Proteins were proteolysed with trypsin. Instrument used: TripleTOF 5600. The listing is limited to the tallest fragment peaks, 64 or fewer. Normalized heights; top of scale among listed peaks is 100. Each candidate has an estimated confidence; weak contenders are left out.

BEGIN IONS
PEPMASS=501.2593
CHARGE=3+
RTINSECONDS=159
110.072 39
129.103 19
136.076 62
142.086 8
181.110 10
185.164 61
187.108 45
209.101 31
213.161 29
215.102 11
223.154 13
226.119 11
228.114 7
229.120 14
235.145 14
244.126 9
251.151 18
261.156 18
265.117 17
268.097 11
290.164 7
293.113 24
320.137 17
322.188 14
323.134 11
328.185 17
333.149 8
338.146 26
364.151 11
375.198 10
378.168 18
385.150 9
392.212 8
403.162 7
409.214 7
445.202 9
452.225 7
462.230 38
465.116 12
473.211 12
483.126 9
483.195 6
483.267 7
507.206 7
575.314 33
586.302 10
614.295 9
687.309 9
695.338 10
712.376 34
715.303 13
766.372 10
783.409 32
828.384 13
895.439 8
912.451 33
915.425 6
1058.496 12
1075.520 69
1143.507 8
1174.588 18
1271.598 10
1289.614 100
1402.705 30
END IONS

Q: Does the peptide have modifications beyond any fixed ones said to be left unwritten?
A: None to report.

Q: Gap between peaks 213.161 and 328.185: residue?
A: The spacing comes out at 115.024. That corresponds to aspartate (D), residue mass 115.027.

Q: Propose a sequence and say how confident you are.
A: VLDVYEAHLSNNK [0.99]

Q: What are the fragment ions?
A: 110.072: imm(H), 129.103: y1-H2O, 136.076: imm(Y), 185.164: a2, 187.108: internal-DV-CO, 213.161: b2, 215.102: internal-DV, 223.154: internal-HL-CO, 229.120: internal-LD, 244.126: y2-NH3, 251.151: internal-HL, 261.156: y2, 265.117: internal-YE-CO, 293.113: internal-YE, 320.137: internal-EAH-H2O, 322.188: internal-AHL, 328.185: b3, 338.146: internal-EAH, 364.151: internal-YEA, 375.198: y3, 378.168: internal-DVY, 392.212: y7 2+, 445.202: y4-NH3, 452.225: internal-HLSN, 462.230: y4, 507.206: internal-DVYE, 575.314: y5, 695.338: y6-NH3, 712.376: y6, 766.372: y7-NH3, 783.409: y7, 895.439: y8-NH3, 912.451: y8, 1058.496: y9-NH3, 1075.520: y9, 1174.588: y10, 1271.598: y11-H2O, 1289.614: y11, 1402.705: y12

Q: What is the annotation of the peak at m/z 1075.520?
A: That's y9 at m/z 1075.520, in other words the last 9 residues (YEAHLSNNK), charge 1+.